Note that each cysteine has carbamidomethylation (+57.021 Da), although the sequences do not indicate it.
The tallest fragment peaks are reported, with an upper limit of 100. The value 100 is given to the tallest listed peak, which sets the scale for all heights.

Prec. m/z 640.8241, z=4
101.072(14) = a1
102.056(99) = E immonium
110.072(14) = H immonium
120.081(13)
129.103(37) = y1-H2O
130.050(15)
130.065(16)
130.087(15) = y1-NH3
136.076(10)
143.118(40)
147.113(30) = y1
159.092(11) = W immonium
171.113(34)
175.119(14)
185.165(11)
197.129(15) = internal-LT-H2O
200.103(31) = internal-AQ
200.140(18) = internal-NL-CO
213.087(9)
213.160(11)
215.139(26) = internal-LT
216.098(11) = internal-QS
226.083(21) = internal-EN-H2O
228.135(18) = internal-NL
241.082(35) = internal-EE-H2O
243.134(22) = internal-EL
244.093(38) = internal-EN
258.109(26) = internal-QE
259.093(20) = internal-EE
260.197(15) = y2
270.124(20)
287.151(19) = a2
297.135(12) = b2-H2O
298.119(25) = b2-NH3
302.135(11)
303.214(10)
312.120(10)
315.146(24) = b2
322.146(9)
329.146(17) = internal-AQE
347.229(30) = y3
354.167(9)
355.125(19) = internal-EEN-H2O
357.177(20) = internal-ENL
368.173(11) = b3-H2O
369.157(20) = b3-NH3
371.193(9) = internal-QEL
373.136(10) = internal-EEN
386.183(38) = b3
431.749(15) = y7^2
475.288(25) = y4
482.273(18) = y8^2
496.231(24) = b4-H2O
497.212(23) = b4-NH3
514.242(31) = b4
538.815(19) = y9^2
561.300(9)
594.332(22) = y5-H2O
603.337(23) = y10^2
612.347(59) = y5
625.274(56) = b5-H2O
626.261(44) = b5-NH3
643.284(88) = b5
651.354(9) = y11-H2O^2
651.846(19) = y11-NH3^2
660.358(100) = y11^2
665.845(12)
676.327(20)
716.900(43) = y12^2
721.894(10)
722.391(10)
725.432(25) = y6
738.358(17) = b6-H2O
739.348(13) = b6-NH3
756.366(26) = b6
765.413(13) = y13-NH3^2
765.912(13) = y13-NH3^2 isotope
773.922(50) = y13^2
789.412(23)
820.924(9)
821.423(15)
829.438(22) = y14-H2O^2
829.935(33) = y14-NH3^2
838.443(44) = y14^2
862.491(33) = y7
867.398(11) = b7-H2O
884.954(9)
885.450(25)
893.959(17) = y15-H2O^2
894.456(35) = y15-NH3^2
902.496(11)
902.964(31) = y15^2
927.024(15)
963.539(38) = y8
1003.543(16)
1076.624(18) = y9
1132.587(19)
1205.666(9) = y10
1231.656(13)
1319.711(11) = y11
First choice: QWAQELEENLNELTHIHQSLK (almost certain)
Modifications: none
Calculated mass: 2559.2718 Da
Bonds covered: 19 of 20

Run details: Organism(s): Homo sapiens. Conditions of this sample: material: bladder tissue; method: LC-MS/MS, Q Exactive HF. Enzymatic digestion was performed using trypsin. Fragmentation: HCD.